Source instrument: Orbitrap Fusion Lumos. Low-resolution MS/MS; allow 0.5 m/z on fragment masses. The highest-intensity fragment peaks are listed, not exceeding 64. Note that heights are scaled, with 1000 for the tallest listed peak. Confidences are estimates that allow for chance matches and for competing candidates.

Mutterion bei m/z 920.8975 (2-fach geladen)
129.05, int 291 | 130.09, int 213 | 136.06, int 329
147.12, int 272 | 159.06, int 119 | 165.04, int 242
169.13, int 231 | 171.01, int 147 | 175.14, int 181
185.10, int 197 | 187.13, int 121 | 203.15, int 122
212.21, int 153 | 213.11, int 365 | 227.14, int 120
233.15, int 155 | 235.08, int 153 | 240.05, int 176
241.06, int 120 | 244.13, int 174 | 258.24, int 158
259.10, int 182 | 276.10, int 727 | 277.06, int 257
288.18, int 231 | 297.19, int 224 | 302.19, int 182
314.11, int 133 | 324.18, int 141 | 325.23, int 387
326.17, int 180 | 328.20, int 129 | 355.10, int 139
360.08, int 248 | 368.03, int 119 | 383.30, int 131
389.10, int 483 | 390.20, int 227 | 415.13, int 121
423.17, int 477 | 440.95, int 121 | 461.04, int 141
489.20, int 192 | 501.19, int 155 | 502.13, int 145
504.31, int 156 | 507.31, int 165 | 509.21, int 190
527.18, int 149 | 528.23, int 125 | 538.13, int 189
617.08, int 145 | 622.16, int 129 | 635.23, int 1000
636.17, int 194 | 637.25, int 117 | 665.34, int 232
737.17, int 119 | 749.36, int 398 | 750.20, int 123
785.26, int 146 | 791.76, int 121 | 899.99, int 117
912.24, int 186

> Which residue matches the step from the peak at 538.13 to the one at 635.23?
Between the peaks lies a gap of 97.10, matching proline (P), for which the residue mass is 97.05.

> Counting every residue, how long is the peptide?
The peptide is 14 residues long.

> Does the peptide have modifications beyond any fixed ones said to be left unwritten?
Yes (oxidation on M1 and phosphorylation on Y8).

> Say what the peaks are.
147.12: y1
423.17: y3
538.13: y4
635.23: y5
749.36: y6
389.10: b3
129.05: y1-H2O
259.10: y2-NH3 or b2-NH3
276.10: y2 or b2
636.17: y5 M+1
750.20: y6 M+1

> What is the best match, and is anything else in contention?
* M(+15.99)QLIMLCY(+79.97)NPDFEK (95%)

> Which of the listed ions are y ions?
y1, y3, y4, y5 and y6.

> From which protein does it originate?
Glutathione S-transferase Mu 1 (Gstm1, P10649), residues 109 to 122.